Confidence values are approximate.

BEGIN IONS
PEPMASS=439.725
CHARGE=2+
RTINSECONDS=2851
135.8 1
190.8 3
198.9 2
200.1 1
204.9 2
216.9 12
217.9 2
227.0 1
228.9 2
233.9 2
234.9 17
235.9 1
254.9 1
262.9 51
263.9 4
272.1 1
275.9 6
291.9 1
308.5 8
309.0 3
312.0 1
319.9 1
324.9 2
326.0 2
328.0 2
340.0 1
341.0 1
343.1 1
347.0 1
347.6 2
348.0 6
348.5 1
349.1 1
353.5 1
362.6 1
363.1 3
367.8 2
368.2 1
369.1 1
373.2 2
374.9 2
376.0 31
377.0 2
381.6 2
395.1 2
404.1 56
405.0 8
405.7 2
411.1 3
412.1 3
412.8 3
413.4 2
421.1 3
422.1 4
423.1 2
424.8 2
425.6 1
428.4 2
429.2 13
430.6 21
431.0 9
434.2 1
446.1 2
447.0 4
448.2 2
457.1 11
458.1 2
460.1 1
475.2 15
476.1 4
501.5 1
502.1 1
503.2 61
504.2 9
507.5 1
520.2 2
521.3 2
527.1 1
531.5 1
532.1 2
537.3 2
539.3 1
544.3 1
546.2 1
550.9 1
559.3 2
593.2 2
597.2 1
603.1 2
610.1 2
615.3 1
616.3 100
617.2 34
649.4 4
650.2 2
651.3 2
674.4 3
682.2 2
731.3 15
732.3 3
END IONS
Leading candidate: FDLVKPC[Carbamidomethyl], high, 95%
Modifications: carbamidomethylation on C7
Elemental formula: C40H63N9O11S
Calculated monoisotopic mass: 877.4368 Da
Explained intensity: 71%
Backbone bonds with an ion: 4 of 6
Neutral mass: 877.435 Da
Order not shown by the fragments: K5-C7
Peak labels: a2 (234.9), b2 (262.9), a3 (348.0), b3 (376.0), b3 iso1 (377.0), y3 (404.1), y3 iso1 (405.0), parent-18(2+) (430.6), b4-18 (457.1), b4-18 iso1 (458.1), b4 (475.2), b4 iso1 (476.1), y4 (503.2), y4 iso1 (504.2), y5 (616.3), y5 iso1 (617.2), y6 (731.3), y6 iso1 (732.3)

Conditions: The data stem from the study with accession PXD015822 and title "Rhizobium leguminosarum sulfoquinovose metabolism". The sample was sourced from Rhizobium cf. leguminosarum. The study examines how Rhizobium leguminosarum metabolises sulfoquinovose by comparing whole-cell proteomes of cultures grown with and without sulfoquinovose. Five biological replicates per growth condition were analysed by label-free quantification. Recorded for this sample: material: whole cell lysate; treatment: sulfoquinovose. Cleaved with trypsin. Instrument: LTQ Orbitrap Elite (fragmentation by CID). Fragment m/z values are accurate only to about 0.5.